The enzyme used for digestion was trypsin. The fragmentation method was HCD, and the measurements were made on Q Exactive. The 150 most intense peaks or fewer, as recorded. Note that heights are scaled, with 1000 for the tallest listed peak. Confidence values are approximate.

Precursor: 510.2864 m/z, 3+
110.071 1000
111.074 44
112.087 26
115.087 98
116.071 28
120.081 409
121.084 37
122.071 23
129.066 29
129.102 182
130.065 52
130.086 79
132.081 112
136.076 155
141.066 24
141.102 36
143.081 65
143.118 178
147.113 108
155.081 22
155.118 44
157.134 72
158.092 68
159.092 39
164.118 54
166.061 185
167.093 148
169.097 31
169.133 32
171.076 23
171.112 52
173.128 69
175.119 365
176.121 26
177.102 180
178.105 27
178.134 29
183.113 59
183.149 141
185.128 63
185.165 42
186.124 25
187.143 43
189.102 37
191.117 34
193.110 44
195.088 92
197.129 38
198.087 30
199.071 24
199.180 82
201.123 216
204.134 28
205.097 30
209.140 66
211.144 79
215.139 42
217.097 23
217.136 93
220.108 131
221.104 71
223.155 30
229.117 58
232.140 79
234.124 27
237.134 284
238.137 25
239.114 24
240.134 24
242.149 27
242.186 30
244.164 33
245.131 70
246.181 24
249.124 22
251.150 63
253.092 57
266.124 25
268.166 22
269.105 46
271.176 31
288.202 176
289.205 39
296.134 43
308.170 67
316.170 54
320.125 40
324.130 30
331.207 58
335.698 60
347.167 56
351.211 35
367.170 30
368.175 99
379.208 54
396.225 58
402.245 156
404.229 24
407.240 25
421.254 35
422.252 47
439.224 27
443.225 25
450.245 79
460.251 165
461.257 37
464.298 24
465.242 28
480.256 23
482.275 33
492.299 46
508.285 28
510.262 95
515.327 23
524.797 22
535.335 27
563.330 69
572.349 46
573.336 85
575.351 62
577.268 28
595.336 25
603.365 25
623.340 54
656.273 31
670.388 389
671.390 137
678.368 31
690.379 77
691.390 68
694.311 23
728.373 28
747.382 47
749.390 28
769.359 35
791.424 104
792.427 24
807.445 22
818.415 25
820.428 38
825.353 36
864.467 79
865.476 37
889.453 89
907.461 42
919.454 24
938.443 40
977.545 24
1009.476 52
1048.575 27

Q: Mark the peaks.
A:
mz,ion
175.119,y1 +R
347.167,y3 +GD
460.251,y4 +L
573.336,y5 +I
670.388,y6 +P
335.698,y6^2
807.445,y7 +H
404.229,y7^2
864.467,y8 +G
977.545,y9 +L
524.797,y10^2 +A
237.134,b2 +VH
368.175,b3 +M
158.092,y1-17
443.225,y4-17
209.140,a2
242.149,int. ALG
308.170,int. LGH
316.170,int. MLA
379.208,int. ALGH
110.071,Imm-H
112.087,Imm-R-17
111.074,Imm-H M+1
176.121,y1 M+1
238.137,b2 M+1
461.257,y4 M+1
671.390,y6 M+1
865.476,y8 M+1

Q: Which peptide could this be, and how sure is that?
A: VHMLALGHPILGDR (99%)